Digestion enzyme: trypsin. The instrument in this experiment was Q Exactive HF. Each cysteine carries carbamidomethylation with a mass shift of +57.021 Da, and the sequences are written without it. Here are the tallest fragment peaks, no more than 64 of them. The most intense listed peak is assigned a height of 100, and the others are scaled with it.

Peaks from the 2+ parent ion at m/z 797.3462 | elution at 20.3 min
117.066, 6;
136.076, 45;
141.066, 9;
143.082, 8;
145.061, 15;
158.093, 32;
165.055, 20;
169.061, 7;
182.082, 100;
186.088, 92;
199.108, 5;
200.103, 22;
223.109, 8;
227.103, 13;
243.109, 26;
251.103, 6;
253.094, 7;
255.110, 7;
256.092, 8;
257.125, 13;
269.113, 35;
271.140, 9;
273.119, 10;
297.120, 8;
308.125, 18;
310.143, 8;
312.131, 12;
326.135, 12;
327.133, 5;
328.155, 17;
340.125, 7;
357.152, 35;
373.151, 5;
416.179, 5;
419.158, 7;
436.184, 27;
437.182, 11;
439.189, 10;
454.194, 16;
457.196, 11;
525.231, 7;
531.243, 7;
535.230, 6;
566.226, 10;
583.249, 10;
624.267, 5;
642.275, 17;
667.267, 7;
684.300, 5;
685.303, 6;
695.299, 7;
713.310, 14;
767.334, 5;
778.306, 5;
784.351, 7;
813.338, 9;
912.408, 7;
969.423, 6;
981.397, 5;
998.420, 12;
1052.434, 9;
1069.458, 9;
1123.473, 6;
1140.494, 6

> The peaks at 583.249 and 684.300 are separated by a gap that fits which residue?
The gap amounts to 101.051; the matching residue is threonine (T) at residue mass 101.048.

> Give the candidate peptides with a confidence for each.
- NAGNPETEGQAAQGSY (prob. 99%)

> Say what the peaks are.
y1 (182.082), y2 (269.113), y3 (326.135), y4 (454.194), y5 (525.231), b2 (186.088), b3 (243.109), b4 (357.152), b6 (583.249), b7 (684.300), b8 (813.338), b10 (998.420), b11 (1069.458), b12 (1140.494), y2-H2O (251.103), y3-H2O (308.125), y4-H2O (436.184), b2-NH3 (169.061), b4-NH3 (340.125), b5-NH3 (437.182), b6-NH3 (566.226), b7-NH3 (667.267), b10-NH3 (981.397), b11-NH3 (1052.434), b12-NH3 (1123.473), a2 (158.093), int. GS-CO (117.066), int. AA (143.082), int. GS (145.061), int. PE-CO (199.108), int. QA (200.103), int. PE (227.103), int. QGS-H2O (255.110), int. GQA (257.125), int. QAA (271.140), int. QGS (273.119), int. TEGQ (416.179), int. PETE (457.196), int. PETEGQ (642.275), immonium Y (136.076)

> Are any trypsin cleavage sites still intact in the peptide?
The peptide contains none.